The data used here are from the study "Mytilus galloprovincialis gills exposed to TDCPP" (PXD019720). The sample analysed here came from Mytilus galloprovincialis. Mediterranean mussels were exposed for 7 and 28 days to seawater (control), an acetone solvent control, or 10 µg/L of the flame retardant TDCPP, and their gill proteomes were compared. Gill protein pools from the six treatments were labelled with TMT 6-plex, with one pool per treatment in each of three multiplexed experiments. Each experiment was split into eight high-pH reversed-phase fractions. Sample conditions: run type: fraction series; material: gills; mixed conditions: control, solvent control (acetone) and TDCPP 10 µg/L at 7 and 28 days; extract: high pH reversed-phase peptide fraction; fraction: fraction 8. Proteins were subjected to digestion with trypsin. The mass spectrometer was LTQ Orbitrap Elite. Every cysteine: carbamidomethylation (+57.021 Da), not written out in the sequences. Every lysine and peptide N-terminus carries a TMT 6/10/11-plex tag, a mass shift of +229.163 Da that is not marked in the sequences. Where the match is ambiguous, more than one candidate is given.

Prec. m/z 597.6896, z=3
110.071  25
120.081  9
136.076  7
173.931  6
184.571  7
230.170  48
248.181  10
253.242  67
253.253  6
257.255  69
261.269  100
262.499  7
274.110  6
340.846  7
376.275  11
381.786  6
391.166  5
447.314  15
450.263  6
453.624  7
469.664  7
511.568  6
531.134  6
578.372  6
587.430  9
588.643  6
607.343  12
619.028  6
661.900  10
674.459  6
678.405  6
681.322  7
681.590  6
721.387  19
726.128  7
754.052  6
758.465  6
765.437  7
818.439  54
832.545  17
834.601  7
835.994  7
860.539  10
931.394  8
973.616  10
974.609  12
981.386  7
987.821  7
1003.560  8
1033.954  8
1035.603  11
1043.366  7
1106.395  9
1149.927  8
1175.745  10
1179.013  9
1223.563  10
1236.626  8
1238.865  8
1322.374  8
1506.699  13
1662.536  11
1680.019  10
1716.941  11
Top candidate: KSWIPNCAK
ID confidence: high, 99%
Modified residues: only the fixed ones
Molecular formula: C73[13C]12H138N17[15N]3O19S
Calculated monoisotopic mass: 1790.0481 Da
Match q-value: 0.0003
Protein's organism: Mytilus galloprovincialis
Observed mass: 1790.047 Da
Order not shown by the fragments: none
Assignments:
mz,ion
376.275,y1 +K
447.314,y2 +A
607.343,y3 +C
721.387,y4 +N
818.439,y5 +P
587.430,b1 +K
674.459,b2 +S
860.539,b3 +W
973.616,b4 +I
832.545,a3
230.170,whole tag